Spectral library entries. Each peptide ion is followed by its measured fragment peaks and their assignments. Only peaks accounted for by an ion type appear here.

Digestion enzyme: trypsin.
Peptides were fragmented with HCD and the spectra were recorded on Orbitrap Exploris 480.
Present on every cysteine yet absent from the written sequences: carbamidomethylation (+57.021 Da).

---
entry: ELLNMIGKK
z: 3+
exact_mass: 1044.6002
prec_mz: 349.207
masses: [129.1021,130.0860,147.1130,166.6185,186.1236,200.1400,215.1386,218.0960,225.1239,228.1341,243.1335,246.0898,257.1988,275.2085,288.6804,299.2051,314.2178,332.2291,337.1893,338.2078,345.7012,359.1754,402.2423,445.3132,452.2477,576.3550,673.3743,690.3965]
heights: [100.00,24.84,33.99,4.82,53.99,8.85,34.17,25.61,12.60,59.96,8.87,26.34,5.97,14.22,6.11,7.81,7.51,96.44,13.93,11.96,20.95,17.13,25.55,81.34,5.99,52.17,20.13,61.15]
assignment: ["y1-H2O","y1-NH3","y1","y3²⁺","internal-GK","internal-LN-CO","a2","internal-NM-CO","b2-H2O","internal-LN","b2","internal-NM","y2-H2O","y2","y5²⁺","internal-IGK","y3-H2O","y3","y6-NH3²⁺","b3-H2O","y6²⁺","internal-LNM","y7²⁺","y4","b4-H2O","y5","y6-NH3","y6"]
Confidence: confident

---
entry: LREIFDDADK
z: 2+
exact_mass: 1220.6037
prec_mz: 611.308
masses: [120.0807,129.1022,130.0862,147.1130,244.1292,253.1655,262.1396,270.1923,333.1771,382.2090,399.2378,448.2038,512.3219,602.3077,659.3895,774.4136,889.4410,960.4817,1075.5071]
heights: [55.61,77.98,46.78,84.05,11.30,18.56,55.25,10.78,42.88,12.62,7.64,33.02,13.63,14.74,15.69,72.63,100.00,28.27,41.64]
assignment: ["imm F","y1-H2O","y1-NH3","y1","y2-H2O","b2-NH3","y2","b2","y3","b3-NH3","b3","y4","b4","p-H2O²⁺","b5","b6","b7","b8","b9"]
Confidence: confident

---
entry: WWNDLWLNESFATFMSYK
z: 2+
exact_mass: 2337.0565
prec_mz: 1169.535
masses: [120.0807,129.1022,130.0852,136.0759,147.1129,159.0918,230.0771,300.1731,310.1756,343.1612,345.1710,373.1656,397.2085,415.1980,416.1544,487.2057,528.2485,529.2413,585.2075,602.2350,675.3170,687.3259,698.2946,715.3192,776.3646,847.4026,884.3726,901.3959,994.4715,1014.4807,1081.5005,1210.5464,1307.5696,1324.5873,1420.6556,1437.6754,1606.7380,1623.7574,1736.8470,1851.8781,1965.9064]
heights: [13.51,13.57,9.50,10.74,20.91,100.00,13.05,13.75,16.19,36.60,53.86,49.24,45.24,10.93,29.69,10.40,35.79,40.80,23.77,37.28,38.72,22.00,15.38,22.14,39.55,35.08,10.74,11.58,22.47,8.34,39.06,28.08,9.78,75.39,8.11,83.06,9.60,61.57,9.81,8.13,13.10]
assignment: ["imm F","y1-H2O","y1-NH3","imm Y","y1","imm W","internal-ND","internal-LW","y2","internal-NDL","a2","b2","y3","internal-DLW","internal-WND","b3","y4","internal-WNDL","b4-NH3","b4","y5","a5","b5-NH3","b5","y6","y7","b6-NH3","b6","y8","b7","y9","y10","y11-NH3","y11","y12-NH3","y12","y13-NH3","y13","y14","y15","y16"]
Confidence: confident

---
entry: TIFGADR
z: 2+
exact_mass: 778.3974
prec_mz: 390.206
masses: [120.0808,158.0930,175.1192,187.1443,205.0979,215.1387,273.1202,276.1353,283.1413,290.1457,344.1562,361.1827,401.1802,418.2049,547.2642,548.2482,565.2727,678.3586]
heights: [16.15,3.01,16.37,100.00,2.52,11.79,3.46,1.09,1.63,1.45,2.01,1.83,1.99,17.14,1.39,4.53,71.53,1.80]
assignment: ["imm F","y1-NH3","y1","a2","internal-FG","b2","y2-NH3","internal-FGA","y5²⁺","y2","y3-NH3","y3","y4-NH3","y4","y5-H2O","y5-NH3","y5","y6"]
Confidence: confident